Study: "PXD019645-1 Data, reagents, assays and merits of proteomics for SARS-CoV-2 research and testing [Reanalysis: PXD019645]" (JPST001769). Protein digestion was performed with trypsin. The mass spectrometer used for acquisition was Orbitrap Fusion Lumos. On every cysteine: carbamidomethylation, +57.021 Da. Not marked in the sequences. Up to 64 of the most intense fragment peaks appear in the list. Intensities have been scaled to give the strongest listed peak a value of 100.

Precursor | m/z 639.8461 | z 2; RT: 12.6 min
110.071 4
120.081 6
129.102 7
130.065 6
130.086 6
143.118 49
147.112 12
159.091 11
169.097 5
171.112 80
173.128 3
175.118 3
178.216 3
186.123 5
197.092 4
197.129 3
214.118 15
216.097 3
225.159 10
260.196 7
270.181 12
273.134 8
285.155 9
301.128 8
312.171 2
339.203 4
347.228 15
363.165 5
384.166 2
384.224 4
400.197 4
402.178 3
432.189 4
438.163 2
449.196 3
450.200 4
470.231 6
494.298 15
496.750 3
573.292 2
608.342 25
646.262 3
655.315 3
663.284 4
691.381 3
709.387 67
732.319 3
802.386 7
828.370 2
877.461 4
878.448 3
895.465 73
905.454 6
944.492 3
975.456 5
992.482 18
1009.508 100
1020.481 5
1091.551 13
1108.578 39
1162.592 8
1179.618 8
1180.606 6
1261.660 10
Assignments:
| m/z | ion |
|---|---|
| 147.112 | y1 +K |
| 260.196 | y2 +L |
| 347.228 | y3 +S |
| 494.298 | y4 +F |
| 608.342 | y5 +N |
| 709.387 | y6 +T |
| 895.465 | y7 +W |
| 1009.508 | y8 +N |
| 1108.578 | y9 +V |
| 1179.618 | y10 +A |
| 171.112 | b2 +VA |
| 270.181 | b3 +V |
| 384.224 | b4 +N |
| 129.102 | y1-H2O |
| 130.086 | y1-NH3 |
| 691.381 | y6-H2O |
| 877.461 | y7-H2O |
| 992.482 | y8-NH3 |
| 1091.551 | y9-NH3 |
| 1162.592 | y10-NH3 |
| 143.118 | a2 |
| 186.123 | VN-CO internal |
| 214.118 | VN internal |
| 216.097 | TN internal |
| 273.134 | NW-CO internal |
| 285.155 | AVN internal |
| 301.128 | NW internal |
| 363.165 | TNF internal |
| 384.166 | NWT-H2O internal |
| 400.197 | VNW internal |
| 402.178 | NWT internal |
| 450.200 | TNFS internal |
| 120.081 | imm. F |
| 159.091 | imm. W |
Top hit: VAVNWTNFSLK
Reliability: high
Modifications: none; Chemical formula: C60H91N15O16; Explained intensity: 83%; Bonds covered: 10 of 10; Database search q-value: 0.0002; Residues whose order the peaks leave open: none